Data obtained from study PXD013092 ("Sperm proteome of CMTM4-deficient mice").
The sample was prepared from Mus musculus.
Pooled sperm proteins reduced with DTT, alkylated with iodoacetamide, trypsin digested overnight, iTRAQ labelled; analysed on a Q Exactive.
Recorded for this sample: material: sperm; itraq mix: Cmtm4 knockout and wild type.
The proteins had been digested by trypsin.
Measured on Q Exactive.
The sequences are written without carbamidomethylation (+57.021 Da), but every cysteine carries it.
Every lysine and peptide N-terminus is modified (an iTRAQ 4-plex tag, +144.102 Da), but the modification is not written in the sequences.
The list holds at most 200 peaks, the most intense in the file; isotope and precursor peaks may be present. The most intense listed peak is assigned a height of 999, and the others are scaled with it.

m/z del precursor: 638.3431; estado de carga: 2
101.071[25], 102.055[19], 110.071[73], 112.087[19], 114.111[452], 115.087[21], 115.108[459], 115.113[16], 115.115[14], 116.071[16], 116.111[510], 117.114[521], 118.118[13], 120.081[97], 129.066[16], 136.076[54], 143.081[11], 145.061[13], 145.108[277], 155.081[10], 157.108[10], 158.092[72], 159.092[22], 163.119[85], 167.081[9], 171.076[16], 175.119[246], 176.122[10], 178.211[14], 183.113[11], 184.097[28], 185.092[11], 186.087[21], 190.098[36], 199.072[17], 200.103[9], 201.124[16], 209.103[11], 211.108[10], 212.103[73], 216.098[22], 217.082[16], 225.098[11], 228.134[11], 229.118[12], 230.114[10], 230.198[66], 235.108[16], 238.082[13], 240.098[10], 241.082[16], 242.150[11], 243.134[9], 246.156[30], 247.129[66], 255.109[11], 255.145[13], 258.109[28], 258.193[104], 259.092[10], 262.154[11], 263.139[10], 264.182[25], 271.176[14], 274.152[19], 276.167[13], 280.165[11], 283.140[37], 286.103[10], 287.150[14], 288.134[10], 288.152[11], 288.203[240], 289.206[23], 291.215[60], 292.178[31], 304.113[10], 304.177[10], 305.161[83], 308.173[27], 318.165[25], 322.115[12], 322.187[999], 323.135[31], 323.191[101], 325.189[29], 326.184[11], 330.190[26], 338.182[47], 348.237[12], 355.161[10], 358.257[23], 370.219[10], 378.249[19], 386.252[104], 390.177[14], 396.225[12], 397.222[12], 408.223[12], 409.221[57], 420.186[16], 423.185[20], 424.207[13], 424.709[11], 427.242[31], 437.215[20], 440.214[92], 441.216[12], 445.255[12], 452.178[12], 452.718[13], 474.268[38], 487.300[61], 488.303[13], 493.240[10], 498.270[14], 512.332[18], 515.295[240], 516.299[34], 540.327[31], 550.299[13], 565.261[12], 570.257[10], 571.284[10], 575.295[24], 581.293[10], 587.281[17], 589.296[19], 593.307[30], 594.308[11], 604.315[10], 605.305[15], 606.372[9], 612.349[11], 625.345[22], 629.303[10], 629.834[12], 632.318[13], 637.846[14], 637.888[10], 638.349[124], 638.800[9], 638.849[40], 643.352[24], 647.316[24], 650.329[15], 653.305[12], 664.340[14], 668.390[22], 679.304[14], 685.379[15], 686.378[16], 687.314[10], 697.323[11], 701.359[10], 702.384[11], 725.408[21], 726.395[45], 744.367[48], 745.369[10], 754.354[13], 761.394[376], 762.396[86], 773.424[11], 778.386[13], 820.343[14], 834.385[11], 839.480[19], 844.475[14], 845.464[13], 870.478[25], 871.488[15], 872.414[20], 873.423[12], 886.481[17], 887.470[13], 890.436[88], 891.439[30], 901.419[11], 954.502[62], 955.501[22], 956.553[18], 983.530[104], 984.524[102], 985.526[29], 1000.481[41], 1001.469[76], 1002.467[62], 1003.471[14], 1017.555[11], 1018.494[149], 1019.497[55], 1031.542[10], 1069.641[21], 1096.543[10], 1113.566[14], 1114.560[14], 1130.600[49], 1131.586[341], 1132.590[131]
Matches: {"LQEPNLDFR": "very strong"}
Mods: only the fixed ones
Molecular formula: C54[13C]3H90N15[15N]O17
Calculated mass: 1274.6741 Da
Mass error: -1.9 ppm
Matched intensity: 66%
Bond coverage: 8 of 8
Protein match: MKIAA0225 protein (Nup205, Q6ZQG1)
Position in protein: 1996-2004
Precursor neutral mass: 1274.672 Da
Order not shown by the fragments: none
Ions assigned: 101.071 -> imm. Q; 102.055 -> imm. E; 112.087 -> imm. R-NH3; 114.111 -> reporter; 115.108 -> reporter; 115.113 -> reporter; 115.115 -> reporter; 116.111 -> reporter; 117.114 -> reporter; 118.118 -> reporter M+1; 120.081 -> imm. F; 145.108 -> cleaved tag; 157.108 -> y1-H2O; 158.092 -> y1-NH3; 175.119 -> y1; 176.122 -> y1 M+1; 201.124 -> internal LD-CO; 212.103 -> internal PN; 228.134 -> internal NL; 229.118 -> internal LD; 230.114 -> internal QE-CO; 230.198 -> a1; 240.098 -> internal QE-H2O; 258.109 -> internal QE; 258.193 -> b1; 304.177 -> y2-H2O; 305.161 -> y2-NH3; 322.187 -> y2; 323.191 -> y2 M+1; 325.189 -> internal PNL; 355.161 -> internal QEP; 358.257 -> a2; 386.252 -> b2; 420.186 -> y3-NH3; 437.215 -> y3; 440.214 -> internal PNLD; 441.216 -> internal PNLD M+1; 487.300 -> a3; 488.303 -> a3 M+1; 498.270 -> b3-NH3; 515.295 -> b3; 516.299 -> b3 M+1; 550.299 -> y4; 587.281 -> internal PNLDF; 612.349 -> b4; 629.834 -> p-NH3 2+; 638.349 -> p 2+; 638.849 -> p 2+ M+1; 647.316 -> y5-NH3; 664.340 -> y5; 726.395 -> b5; 744.367 -> y6-NH3; 745.369 -> y6-NH3 M+1; 761.394 -> y6; 762.396 -> y6 M+1; 839.480 -> b6; 890.436 -> y7; 891.439 -> y7 M+1; 954.502 -> b7; 955.501 -> b7 M+1; 1000.481 -> y8-H2O; 1001.469 -> y8-NH3; 1002.467 -> y8-NH3 M+1; 1003.471 -> y8-NH3 M+2; 1018.494 -> y8; 1019.497 -> y8 M+1